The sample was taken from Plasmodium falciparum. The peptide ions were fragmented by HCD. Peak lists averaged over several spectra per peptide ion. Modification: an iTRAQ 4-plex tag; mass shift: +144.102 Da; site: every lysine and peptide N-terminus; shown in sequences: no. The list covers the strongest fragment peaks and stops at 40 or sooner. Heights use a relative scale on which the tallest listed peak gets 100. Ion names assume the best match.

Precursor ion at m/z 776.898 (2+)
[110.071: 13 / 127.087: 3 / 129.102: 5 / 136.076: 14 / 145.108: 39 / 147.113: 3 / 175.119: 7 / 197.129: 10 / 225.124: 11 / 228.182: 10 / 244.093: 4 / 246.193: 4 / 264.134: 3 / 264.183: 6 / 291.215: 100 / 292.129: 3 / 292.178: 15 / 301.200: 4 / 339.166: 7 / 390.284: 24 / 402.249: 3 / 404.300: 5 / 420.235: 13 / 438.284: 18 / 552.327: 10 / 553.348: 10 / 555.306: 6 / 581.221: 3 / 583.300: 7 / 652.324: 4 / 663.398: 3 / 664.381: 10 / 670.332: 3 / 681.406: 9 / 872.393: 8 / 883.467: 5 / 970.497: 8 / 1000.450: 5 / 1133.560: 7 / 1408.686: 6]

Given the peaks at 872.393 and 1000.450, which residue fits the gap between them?
Gap of 128.057 observed, consistent with residue mass 128.059 for glutamine (Q).

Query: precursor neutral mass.
1551.781 Da, found by subtracting 1.00728 from the m/z and multiplying the difference by 2.

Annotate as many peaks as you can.
y1 at 291.22, y2 at 390.28, y3 at 553.35, y4 at 681.41, y6 at 883.47, y7 at 970.50, y8 at 1133.56, b1 at 292.18, b2 at 420.24, b3 at 583.30, b4 at 670.33, b6 at 872.39, b7 at 1000.45, y4-18 at 663.40, y4-17 at 664.38, b4-18 at 652.32, a1 at 264.18, a3 at 555.31, internal DQ at 244.09, internal QY-28 at 264.13, internal QY at 292.13, imm. Y at 136.08, whole tag at 145.11

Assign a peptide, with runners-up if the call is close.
{"FQYSSDQYVK": 0.99}

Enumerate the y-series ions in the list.
y1, y2, y3, y4, y6, y7 and y8.

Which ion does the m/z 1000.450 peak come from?
Peak m/z 1000.450 -> b7: the first 7 residues (FQYSSDQ), charge 1+.

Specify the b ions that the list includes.
b1, b2, b3, b4, b6 and b7.